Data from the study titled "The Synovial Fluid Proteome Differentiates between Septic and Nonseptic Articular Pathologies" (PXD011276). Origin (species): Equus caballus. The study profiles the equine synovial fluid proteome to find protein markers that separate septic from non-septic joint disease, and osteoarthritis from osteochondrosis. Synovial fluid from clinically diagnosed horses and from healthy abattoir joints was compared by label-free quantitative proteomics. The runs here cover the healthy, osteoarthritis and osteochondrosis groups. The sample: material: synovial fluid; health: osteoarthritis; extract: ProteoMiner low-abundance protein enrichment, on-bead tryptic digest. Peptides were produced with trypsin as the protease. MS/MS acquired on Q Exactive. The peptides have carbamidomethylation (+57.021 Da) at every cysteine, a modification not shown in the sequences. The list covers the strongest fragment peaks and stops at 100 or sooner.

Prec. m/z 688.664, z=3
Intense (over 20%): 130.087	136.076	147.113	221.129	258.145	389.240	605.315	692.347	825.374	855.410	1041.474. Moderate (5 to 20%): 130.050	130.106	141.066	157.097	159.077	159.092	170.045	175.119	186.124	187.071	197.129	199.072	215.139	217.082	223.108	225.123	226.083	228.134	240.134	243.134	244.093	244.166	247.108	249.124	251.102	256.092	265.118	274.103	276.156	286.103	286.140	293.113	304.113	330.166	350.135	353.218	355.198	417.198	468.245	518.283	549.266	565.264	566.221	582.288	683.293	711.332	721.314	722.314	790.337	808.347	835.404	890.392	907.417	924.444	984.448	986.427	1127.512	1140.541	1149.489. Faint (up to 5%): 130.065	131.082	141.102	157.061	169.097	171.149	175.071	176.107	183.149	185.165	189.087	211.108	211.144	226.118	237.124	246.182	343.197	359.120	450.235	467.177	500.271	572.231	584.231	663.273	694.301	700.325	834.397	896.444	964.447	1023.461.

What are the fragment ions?
y1 +K (147.113); y2 +E (276.156); y3 +L (389.240); y4 +E (518.283); y5 +S (605.315); y6 +S (692.347); y7 +Y (855.410); y8 +E (984.448); y9 +G (1041.474); y10 +V (1140.541); b2 +(-17.03)-QL (225.123); b3 +K (353.218); b4 +D (468.245); b5 +N (582.288); b6 +E (711.332); b7 +N (825.374); b8 +V (924.444); y1-NH3 (130.087); y2-H2O (258.145); y4-H2O (500.271); y9-H2O (1023.461); b4-H2O (450.235); b5-NH3 (565.264); b6-NH3 (694.301); b7-NH3 (808.347); b8-NH3 (907.417); a2 (197.129); a8 (896.444); SS-H2O internal (157.061); VG internal (157.097); GE-CO internal (159.077); SS internal (175.071); GE internal (187.071); SE-CO internal (189.087); SE-H2O internal (199.072); EL-CO internal (215.139); SE internal (217.082); YS-CO internal (223.108); NE-H2O internal (226.083); EL internal (243.134); NE internal (244.093); YS internal (251.102); EY-CO internal (265.118); SSE-H2O internal (286.103); VGE internal (286.140); EY internal (293.113); SSE internal (304.113); SEL internal (330.166); GEY internal (350.135); DNE internal (359.120); SSEL internal (417.198); EYSS internal (467.177); imm Y (136.076)

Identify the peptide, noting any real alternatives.
1. (-17.03)-QLKDNENVVGEYSSELEK (99%)

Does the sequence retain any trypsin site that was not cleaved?
Missed cleavages: 1; C-terminal to K3.